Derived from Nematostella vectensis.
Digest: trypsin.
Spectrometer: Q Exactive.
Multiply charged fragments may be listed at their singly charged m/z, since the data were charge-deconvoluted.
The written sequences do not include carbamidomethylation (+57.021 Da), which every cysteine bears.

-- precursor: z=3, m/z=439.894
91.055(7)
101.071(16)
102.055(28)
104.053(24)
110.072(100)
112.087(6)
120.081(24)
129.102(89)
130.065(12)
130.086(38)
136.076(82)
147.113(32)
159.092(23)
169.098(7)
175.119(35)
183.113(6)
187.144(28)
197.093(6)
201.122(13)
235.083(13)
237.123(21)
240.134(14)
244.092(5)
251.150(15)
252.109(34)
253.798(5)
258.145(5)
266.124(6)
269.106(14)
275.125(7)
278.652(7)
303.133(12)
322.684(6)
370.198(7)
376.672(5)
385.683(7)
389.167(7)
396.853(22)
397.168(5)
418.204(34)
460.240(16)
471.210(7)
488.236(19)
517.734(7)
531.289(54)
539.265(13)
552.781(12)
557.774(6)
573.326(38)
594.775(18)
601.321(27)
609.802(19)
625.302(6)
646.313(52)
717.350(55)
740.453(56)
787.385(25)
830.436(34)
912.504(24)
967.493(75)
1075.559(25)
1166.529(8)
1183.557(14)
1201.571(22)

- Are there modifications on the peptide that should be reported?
  None.

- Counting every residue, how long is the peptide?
  11 residues.

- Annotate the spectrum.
  110.072 [imm H]; 967.493 [y8]; 717.350 [y6]; 531.289 [y4]; 646.313 [y5]; 573.326 [a5]; 175.119 [y1]; 830.436 [y7]; 418.204 [y3]; 102.055 [imm E]; 601.321 [b5]; 787.385 [b7]; 1201.571 [y10-NH3]; 609.802 [y10++]; 488.236 [b4]; 460.240 [a4]; 552.781 [y9++]; 471.210 [b4-NH3]; 389.167 [int. NHH]; 385.683 [b7-NH3++]; 112.087 [imm R-NH3]; 197.093 [b2-NH3]

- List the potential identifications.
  {"VNHHLADLNER": 0.99}

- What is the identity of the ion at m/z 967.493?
  m/z 967.493, ion y8, the last 8 residues (HLADLNER), charge 1+.

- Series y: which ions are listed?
  y1, y3, y4, y5, y6, y7, y8, y9 and y10.